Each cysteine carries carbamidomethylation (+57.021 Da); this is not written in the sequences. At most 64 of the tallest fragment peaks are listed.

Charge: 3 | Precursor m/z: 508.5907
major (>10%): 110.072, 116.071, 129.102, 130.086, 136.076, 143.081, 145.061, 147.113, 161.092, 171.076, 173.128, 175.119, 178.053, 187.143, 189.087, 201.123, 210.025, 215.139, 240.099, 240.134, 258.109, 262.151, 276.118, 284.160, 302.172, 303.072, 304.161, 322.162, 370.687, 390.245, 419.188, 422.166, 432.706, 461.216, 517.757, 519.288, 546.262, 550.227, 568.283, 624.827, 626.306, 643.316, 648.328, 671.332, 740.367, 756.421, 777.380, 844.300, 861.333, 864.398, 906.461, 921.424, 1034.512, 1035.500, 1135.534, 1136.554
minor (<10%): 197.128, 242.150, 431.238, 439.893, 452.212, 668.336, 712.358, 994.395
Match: TSSLTLGSEEEKSR [0.99]
Elemental formula: C61H106N18O27
Matched intensity: 38%
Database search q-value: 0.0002
Stretches of unproven order: T1-S2
Peak identities:
921.424	y8
161.092	a2
461.216	y8 2+
568.283	y10 2+
175.119	y1
517.757	y9 2+
189.087	b2
1034.512	y9
648.328	y5
258.109	b3-H2O
171.076	b2-H2O
864.398	y7
284.160	internal-SLT-H2O
302.172	internal-SLT
432.706	y7 2+
262.151	y2
624.827	y11 2+
390.245	y3
519.288	y4
777.380	y6
276.118	b3
452.212	y8-H2O 2+
668.336	y12 2+

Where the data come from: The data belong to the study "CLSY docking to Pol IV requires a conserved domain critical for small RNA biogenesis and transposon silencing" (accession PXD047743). Sampled organism(s): Arabidopsis thaliana. Immunoprecipitation and mass spectrometry of Pol IV complexes from Arabidopsis flowers. NRPD1-3xFLAG variants (wild type, CYC to AAA, YPMF to AAAA) were expressed in nrpd1-3 mutants to test association with CLSY proteins. Non-transgenic wild type controls were used for CLSY IPs. Conditions of this sample: material: flowers, immunoprecipitated. Digestion was done with trypsin. Data acquired on Q Exactive.